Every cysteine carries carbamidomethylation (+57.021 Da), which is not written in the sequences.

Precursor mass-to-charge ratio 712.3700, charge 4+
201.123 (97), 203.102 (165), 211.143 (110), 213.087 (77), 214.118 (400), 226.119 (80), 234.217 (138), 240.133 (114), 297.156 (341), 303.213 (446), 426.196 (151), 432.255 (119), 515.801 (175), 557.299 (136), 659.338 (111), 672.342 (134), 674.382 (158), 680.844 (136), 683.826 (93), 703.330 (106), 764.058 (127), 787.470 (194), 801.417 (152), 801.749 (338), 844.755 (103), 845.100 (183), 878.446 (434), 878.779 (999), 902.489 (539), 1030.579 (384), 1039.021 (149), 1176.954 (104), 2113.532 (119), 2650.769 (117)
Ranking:
  (carb)-AVTELGRPAAEYWNSQKDILEEKR, probability 90%
Share of listed intensity explained: 75% | Backbone bonds with an ion: 11 of 23 | Source protein: HLA class II histocompatibility antigen, DP beta 1 chain (HLA-DPB1, P04440)
Ion assignments:
878.779: y22+++ iso1
902.489: y7
303.213: y2
878.446: y22+++
214.118: b2
1030.579: y8
297.156: b3-H2O
801.749: y20+++
787.470: y6
515.801: y8++
674.382: y5
426.196: b4-H2O
1039.021: y17++
557.299: b5
764.058: y19+++
432.255: y3
240.133: int. PAA
844.755: y21+++
201.123: int. VT

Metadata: The biological source of the sample is Homo sapiens. The sample: material: lung tissue; clinical group: adjacent non-tumor lung; method: label-free LC-MS/MS, Q Exactive, basic reversed-phase fractionation; fraction: bRPLC fraction 03. The proteins were cleaved with trypsin. The fragmentation method was HCD.